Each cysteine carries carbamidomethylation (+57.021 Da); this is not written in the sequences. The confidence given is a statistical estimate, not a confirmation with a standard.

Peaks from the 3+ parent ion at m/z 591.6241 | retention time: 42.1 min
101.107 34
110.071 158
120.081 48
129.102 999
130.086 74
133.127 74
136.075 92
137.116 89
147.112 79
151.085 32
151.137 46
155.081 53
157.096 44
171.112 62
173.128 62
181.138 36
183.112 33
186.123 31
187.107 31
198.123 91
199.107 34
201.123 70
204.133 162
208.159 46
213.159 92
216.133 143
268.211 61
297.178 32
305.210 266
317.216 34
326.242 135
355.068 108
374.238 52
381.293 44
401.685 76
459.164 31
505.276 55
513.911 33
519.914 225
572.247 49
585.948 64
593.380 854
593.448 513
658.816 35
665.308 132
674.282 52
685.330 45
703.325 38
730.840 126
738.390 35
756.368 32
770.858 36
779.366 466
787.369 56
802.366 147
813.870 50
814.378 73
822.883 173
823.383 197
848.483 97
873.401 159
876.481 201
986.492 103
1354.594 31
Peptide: KSPGSGCILAHCMGLGK - very high, 99%
Modifications: only the fixed ones
Calculated mass: 1771.8532 Da
Mass error: -1.5 ppm
Explained intensity: 55%
Cleavages seen: 13 of 16
Protein match: Transcriptional regulator ATRX (ATRX, P46100)
Residues: 1584-1600
Observed mass: 1771.850 Da
Order not shown by the fragments: G4-S5, G6-I8
Peak labels: 129.10 [y1-H2O] | 779.37 [y15^2+] | 519.91 [y15^3+] | 823.38 [y16^2+ 13C] | 822.88 [y16^2+] | 204.13 [y2] | 873.40 [y8] | 110.07 [imm(H)] | 802.37 [y7] | 216.13 [b2] | 665.31 [y6] | 730.84 [y14^2+] | 986.49 [y9] | 198.12 [b2-H2O] | 147.11 [y1] | 401.69 [y7^2+] | 130.09 [y1-NH3] | 814.38 [b16^2+ 13C] | 585.95 [prec-NH3^3+] | 787.37 [b8] | 505.28 [y5] | 374.24 [y4] | 813.87 [b16^2+] | 572.25 [internal PGSGCI] | 157.10 [b3^2+] | 770.86 [y15-NH3^2+] | 658.82 [y12^2+] | 101.11 [a1] | 199.11 [b2-NH3] | 317.22 [y3] | 459.16 [internal PGSGC] | 186.12 [y2-H2O] | 187.11 [y2-NH3]

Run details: Sample organism: Homo sapiens. Conditions of this sample: extract: whole proteome; method: triplex SILAC (light/medium/heavy), basic reversed-phase fractionation, Q Exactive; silac mix: light lenalidomide 1 uM, medium lenalidomide 10 uM, heavy DMSO; fraction: 14. The digest was prepared with trypsin. The method of fragmentation was HCD.